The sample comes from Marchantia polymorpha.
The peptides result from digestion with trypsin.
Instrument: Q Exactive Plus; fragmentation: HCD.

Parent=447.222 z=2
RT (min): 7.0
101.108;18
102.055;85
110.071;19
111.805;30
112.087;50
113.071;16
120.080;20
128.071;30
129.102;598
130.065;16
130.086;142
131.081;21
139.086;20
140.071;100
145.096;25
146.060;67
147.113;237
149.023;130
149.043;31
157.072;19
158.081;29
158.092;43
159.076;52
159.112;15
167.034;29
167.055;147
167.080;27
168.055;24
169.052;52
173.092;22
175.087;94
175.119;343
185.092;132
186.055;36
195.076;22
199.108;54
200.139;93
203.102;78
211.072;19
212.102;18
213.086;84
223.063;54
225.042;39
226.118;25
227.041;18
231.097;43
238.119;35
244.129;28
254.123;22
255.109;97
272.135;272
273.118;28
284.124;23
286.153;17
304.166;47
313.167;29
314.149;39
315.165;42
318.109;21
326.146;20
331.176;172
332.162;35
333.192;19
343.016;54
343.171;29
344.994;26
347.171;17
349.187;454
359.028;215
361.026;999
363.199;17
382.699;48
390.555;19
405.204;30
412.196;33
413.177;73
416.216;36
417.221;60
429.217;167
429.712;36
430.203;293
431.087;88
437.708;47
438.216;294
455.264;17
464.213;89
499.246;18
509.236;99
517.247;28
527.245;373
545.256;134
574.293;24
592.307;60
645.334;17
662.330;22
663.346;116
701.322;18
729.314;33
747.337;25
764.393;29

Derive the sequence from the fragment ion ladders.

Neutral precursor mass: 892.429 Da, from m/z 447.222 at charge 2+.

In the y series, reading runs from the C-terminus and begins at water plus a proton (19.018):
y1 147.113: +128.095 = K
y ion 349.187: +202.074 = maybe A + M, or D + S; order not shown
y ion 464.213: +115.026 = D
y ion 592.307: +128.094 = K
y ion 663.346: +71.039 = A
y ion 764.393: +101.047 = T
Difference between MH+ and the last y ion: 129.04 = E

b ions in order from the N-terminus, measured from a proton (1.007):
b2 231.097: +230.090 = maybe E + T, or M + V; order not shown
b ion 545.256: +314.159 = maybe K + W; order not shown
b ion 747.337: +202.081 = maybe A + M, or T + T; order not shown
MH+ less water exceeds the last b ion by 128.09, corresponding to K

These singly charged ions give only part of the sequence: ETAKD{202.081}K.

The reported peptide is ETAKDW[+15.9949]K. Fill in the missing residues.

W[+15.9949] accounts for the 202.081 gap (calc. 202.074).
The peptide's calculated mass is 892.429 Da.

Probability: 0.90
Annotated peaks: 101.11 imm K, 102.06 a1, 129.10 y1-H2O, 130.09 y1-NH3, 147.11 y1, 203.10 a2, 213.09 b2-H2O, 231.10 b2, 284.12 b3-H2O, 315.17 internal AKD, 331.18 y2-H2O, 332.16 y2-NH3, 349.19 y2, 382.70 y6++, 416.22 internal TAKD, 438.22 precursor-H2O++, 464.21 y3, 527.25 b5-H2O, 545.26 b5, 574.29 y4-H2O, 592.31 y4, 645.33 y5-H2O, 663.35 y5, 729.31 b6-H2O, 747.34 b6, 764.39 y6